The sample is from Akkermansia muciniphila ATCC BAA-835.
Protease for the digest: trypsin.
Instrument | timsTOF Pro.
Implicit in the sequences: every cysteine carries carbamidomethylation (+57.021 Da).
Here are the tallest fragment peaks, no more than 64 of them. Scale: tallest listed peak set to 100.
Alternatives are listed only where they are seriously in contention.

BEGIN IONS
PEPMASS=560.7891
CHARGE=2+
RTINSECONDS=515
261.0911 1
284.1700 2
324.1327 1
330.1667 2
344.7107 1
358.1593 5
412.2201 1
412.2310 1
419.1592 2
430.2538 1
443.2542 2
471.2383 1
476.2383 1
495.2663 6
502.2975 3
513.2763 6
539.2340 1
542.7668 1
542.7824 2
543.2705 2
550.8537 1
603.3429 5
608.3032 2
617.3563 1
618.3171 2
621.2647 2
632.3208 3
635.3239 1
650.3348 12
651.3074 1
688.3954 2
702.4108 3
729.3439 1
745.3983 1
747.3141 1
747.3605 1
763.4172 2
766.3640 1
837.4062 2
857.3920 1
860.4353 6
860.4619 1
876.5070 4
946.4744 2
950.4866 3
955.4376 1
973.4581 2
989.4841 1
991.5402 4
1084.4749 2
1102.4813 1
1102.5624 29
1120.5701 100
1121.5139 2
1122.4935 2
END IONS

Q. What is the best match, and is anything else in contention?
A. {"EDLLHTGAHK": 0.99}

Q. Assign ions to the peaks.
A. y2 284.1700, a3 330.1667, b3 358.1593, y4 412.2310, b4 471.2383, y5-H2O 495.2663, y5 513.2763, b5 608.3032, y6-H2O 632.3208, y6 650.3348, y7-H2O 745.3983, y7 763.4172, b7 766.3640, b8 837.4062, y8 876.5070, y9 991.5402, precursor 1120.5701
Further peaks fit a co-eluting peptide: VGDM[+15.9949]VTGQVAK, charge 2, m/z 560.79; its peaks: b4 419.1592, y5 502.2975, y6 603.3429, y7 702.4108